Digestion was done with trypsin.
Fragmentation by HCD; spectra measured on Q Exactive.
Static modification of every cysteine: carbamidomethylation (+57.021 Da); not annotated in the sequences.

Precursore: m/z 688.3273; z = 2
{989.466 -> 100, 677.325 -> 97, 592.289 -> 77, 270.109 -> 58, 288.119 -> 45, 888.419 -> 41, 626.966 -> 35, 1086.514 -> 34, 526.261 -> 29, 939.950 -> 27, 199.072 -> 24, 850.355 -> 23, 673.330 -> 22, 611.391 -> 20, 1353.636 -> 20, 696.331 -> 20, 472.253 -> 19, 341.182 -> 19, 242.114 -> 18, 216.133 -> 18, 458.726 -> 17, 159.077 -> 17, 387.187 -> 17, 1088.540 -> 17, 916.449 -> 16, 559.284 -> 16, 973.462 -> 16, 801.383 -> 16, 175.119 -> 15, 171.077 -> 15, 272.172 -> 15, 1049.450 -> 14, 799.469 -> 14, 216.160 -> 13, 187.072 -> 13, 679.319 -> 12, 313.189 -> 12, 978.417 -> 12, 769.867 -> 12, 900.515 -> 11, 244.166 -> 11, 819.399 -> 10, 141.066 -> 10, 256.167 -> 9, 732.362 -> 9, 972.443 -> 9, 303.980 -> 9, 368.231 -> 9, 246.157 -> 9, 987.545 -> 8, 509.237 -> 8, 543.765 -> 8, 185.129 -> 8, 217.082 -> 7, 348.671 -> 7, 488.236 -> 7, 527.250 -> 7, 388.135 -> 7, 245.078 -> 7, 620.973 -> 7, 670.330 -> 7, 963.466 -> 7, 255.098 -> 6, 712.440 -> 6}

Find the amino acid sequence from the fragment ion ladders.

Converting the precursor at m/z 688.3273 (2+) to neutral mass gives 1374.640 Da.

y series, C-terminal end first, starting from the mass of water plus a proton (19.018):
y1 175.119: +156.101 = R
y2 246.157: +71.038 = A
y4 472.253: +226.096 = a gap that could be E + P
y5 559.284: +87.031 = S
y6 673.330: +114.046 = N
y7 801.383: +128.053 = Q
y8 888.419: +87.036 = S
y9 989.466: +101.047 = T
y10 1088.540: +99.074 = V
Remaining mass between the last y ion and MH+: 287.11 = a gap that could be T + W

From the N-terminus, the b series, with one proton (1.007) as its origin:
b2 217.082: +216.075 = a gap that could be D + T, or E + S
b3 288.119: +71.037 = A
b4 387.187: +99.068 = V
b5 488.236: +101.049 = T

Result: <gap 216.075>AVTSQNS<gap 226.096>AR, incomplete where a mass is shown.

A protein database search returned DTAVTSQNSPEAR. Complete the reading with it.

216.075: DT, 216.075 by calculation
226.096: PE, 226.095 by calculation
Calculated mass 1374.638 Da; observed 1374.640 Da.

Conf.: 0.99
Annotation: 989.466 (y9), 270.109 (b3-H2O), 288.119 (b3), 888.419 (y8), 199.072 (b2-H2O), 673.330 (y6), 472.253 (y4), 387.187 (b4), 1088.540 (y10), 559.284 (y5), 801.383 (y7), 175.119 (y1), 679.319 (prec-H2O^2+), 972.443 (y9-NH3), 246.157 (y2), 217.082 (b2), 488.236 (b5)